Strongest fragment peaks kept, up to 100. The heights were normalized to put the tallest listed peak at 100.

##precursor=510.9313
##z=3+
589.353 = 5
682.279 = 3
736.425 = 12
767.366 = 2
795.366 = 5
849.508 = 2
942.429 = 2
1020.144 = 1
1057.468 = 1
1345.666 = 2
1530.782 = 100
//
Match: GKEHDDIFDK[hydroxyisobutyryl]LK [0.40]; alternatively another sequence or form [0.60]
Observed mass: 1529.772 Da
Peak assignments:
589.353 → y4
682.279 → b6
736.425 → y5
767.366 → a7
795.366 → b7
849.508 → y6
942.429 → b8
1057.468 → b9
1345.666 → y10
1530.782 → precursor

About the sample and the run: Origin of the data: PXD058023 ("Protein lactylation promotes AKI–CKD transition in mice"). The sample was taken from Mus musculus. Recorded for this sample: material: kidney. The proteins were cleaved with trypsin. Acquired on timsTOF Pro. Charge deconvolution was applied to those fragments whose charge was readable.